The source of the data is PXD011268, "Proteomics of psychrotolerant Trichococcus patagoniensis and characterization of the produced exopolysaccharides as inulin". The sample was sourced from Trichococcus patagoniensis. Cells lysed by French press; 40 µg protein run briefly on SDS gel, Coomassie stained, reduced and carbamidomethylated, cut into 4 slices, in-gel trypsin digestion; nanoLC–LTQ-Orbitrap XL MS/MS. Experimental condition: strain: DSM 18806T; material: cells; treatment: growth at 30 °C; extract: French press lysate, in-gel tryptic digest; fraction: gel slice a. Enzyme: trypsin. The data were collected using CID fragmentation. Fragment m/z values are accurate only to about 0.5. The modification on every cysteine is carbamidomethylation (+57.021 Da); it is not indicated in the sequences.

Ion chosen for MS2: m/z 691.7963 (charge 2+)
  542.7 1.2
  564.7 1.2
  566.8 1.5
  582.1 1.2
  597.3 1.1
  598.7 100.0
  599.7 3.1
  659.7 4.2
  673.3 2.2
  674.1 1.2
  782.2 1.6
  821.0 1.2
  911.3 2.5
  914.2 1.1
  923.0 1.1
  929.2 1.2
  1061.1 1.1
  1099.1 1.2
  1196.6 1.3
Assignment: SVPGMENAQM(+15.99)M(+15.99)R
Confidence: 0.99
Close rivals: none
Modified residues: oxidation on M10 and oxidation on M11; Elemental formula: C53H91N17O20S3; Monoisotopic mass: 1381.5788 Da; Error: -0.6 ppm; Share of listed intensity explained: 79%; Bond coverage: 2 of 11; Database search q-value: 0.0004; Source protein: tRNA uridine 5-carboxymethylaminomethyl modification enzyme MnmG (mnmG, A0A2T5IIG2); Residues: 330-341; Observed mass: 1381.578 Da
Ions assigned:
y(10)(2+): 598.7
y(7): 911.3